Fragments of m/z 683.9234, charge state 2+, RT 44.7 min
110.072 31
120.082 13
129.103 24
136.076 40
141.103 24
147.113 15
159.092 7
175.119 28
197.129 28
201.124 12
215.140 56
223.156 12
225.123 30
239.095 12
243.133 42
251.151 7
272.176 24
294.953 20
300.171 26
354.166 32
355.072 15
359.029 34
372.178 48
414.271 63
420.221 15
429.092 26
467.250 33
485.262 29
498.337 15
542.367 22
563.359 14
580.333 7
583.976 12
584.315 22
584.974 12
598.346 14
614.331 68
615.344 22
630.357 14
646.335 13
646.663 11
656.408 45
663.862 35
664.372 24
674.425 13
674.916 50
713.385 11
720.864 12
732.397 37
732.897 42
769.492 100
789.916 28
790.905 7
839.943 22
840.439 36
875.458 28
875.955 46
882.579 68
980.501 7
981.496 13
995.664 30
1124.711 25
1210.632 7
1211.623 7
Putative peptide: Q[Deamidated]LELILNKPGLK (0.99)
Cleavages seen: 8 of 11; From protein: Aldo-keto reductase family 1 member D1 (AKR1D1, P51857); Position in protein: 175-186; Order not fixed by the main ion series: Q1-L2, P9-L11
Fragment annotation:
* 147.113 = y1
* 414.271 = y4
* 542.367 = y5
* 656.408 = y6
* 769.492 = y7
* 882.579 = y8
* 995.664 = y9
* 498.337 = y9(2+)
* 1124.711 = y10
* 243.133 = b2
* 372.178 = b3
* 485.262 = b4
* 598.346 = b5
* 129.103 = y1-H2O
* 225.123 = b2-H2O
* 354.166 = b3-H2O
* 467.250 = b4-H2O
* 580.333 = b5-H2O
* 215.140 = a2
* 674.916 = prec-H2O(2+)

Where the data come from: The sample originates from Homo sapiens. Proteolysis was carried out with trypsin. The fragmentation method was HCD.